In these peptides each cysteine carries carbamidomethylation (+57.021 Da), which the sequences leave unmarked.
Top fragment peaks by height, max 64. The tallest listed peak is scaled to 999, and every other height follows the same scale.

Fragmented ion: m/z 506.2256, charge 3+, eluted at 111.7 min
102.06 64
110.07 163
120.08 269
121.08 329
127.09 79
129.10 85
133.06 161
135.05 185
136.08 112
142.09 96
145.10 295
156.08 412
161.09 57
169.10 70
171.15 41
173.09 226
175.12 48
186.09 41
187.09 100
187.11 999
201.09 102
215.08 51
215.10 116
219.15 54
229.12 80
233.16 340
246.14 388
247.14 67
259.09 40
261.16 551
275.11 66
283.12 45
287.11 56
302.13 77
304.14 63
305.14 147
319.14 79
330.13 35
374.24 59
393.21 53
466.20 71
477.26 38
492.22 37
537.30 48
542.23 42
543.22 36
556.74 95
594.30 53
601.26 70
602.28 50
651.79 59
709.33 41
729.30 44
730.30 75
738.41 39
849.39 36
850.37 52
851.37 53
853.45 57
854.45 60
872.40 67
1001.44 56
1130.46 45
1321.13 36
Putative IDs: {"DVTAEEYDKFYH": "firm"}
Calculated mass: 1515.6518 Da
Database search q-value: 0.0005
Source protein: Endoplasmin homolog (LOC112291538, A9SVT7)
Residues: 357-368
Species: Physcomitrium patens
Observed mass: 1515.655 Da
Stretches of unproven order: D1-V2, A4-E5
Fragment matches: Imm-E (102.06), Imm-H (110.07), Imm-F (120.08), Imm-Y (136.08), y1 (156.08), a2 (187.11), b2 (215.10), int(TAE) (302.13), y2 (319.14), int(AEE) (330.13), y3 (466.20), y7-H2O 2+ (492.22), y8-H2O 2+ (556.74), y4 (594.30), y9 2+ (601.26), y10 2+ (651.79), y5 (709.33), y6 (872.40), y7 (1001.44)

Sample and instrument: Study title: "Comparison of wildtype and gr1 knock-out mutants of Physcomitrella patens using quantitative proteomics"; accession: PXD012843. The sample was taken from Physcomitrium patens. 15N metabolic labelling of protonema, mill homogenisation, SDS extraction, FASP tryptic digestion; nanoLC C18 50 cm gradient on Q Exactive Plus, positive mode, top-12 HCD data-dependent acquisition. Sample conditions: material: protonema; treatment: low light; mixed genotypes: wild type background (plastid roGFP2 sensor line) and gr1 knockout. Proteolytic enzyme: trypsin. Spectra were acquired by HCD fragmentation.